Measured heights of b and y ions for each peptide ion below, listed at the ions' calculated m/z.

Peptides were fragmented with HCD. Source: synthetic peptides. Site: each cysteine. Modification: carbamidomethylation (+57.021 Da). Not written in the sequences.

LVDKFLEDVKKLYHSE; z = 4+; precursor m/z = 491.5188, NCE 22
213.160 120 b2
235.092 20 y2
335.191 20 y8(3+)
388.701 20 y6(2+)
480.755 30 b8(2+)
502.282 120 y8(2+)
545.963 50 y13(3+)
559.796 50 y9(2+)
576.994 40 b14(3+)
584.305 999 y14(3+)
603.350 10 b5
606.005 20 b15(3+)
617.328 609 y15(3+)
624.317 60 y10(2+)
680.859 20 y11(2+)
754.393 50 y12(2+)

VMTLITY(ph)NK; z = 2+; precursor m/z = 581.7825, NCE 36
147.113 150 y1
231.116 519 b2
261.156 270 y2
332.164 260 b3
359.662 20 y5(2+)
504.185 470 y3
605.233 999 y4
718.317 779 y5
831.401 270 y6
932.449 400 y7
1063.489 30 y8

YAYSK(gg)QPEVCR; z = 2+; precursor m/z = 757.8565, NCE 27
235.108 180 b2
335.150 110 y2
398.171 40 b3
434.218 80 y3
485.203 60 b4
515.759 70 y7(2+)
559.275 130 y8(2+)
640.806 340 y9(2+)
660.313 999 y5
676.325 50 y10(2+)
727.341 110 b5
788.372 390 y6
855.400 260 b6
1030.510 140 y7
1117.542 320 y8
1180.563 50 b9
1280.605 100 y9

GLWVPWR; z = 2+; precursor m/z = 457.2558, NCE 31
171.113 90 b2
175.119 180 y1
357.192 170 b3
361.198 40 y2
458.251 999 y3
557.319 360 y4
743.399 450 y5

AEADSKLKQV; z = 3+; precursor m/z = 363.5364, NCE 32
118.086 310 y1
201.087 999 b2
246.145 350 y2
272.124 70 b3
308.213 60 y5(2+)
351.729 340 y6(2+)
374.240 430 y3
387.151 50 b4
409.243 150 y7(2+)
444.761 160 y8(2+)
487.324 300 y4
615.419 220 y5
702.451 230 y6
817.478 210 y7

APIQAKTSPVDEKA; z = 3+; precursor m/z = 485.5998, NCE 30
169.097 600 b2
218.150 378 y2
282.181 111 b3
329.674 932 y6(2+)
347.193 577 y3
355.713 22 b7(2+)
373.190 133 y7(2+)
399.229 67 b8(2+)
410.240 244 b4
447.756 67 b9(2+)
481.277 89 b5
487.761 89 y9(2+)
523.280 266 y10(2+)
554.803 222 b11(2+)
561.288 244 y5
587.309 622 y11(2+)
609.372 89 b6
619.325 44 b12(2+)
643.851 999 y12(2+)
658.341 644 y6
683.372 44 b13(2+)
692.378 422 y13(2+)
710.420 44 b7
745.373 200 y7
797.452 111 b8
846.420 200 y8
974.515 89 y9
1045.552 133 y10

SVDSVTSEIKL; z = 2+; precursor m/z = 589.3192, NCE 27
132.102 50 y1
187.108 500 b2
260.197 250 y2
302.135 180 b3
373.281 70 y3
389.167 80 b4
488.235 40 b5
502.324 30 y4
523.772 10 b10(2+)
589.356 320 y5
690.403 410 y6
789.472 130 y7
805.357 20 b8
876.504 200 y8
918.441 30 b9
991.531 999 y9
1046.536 10 b10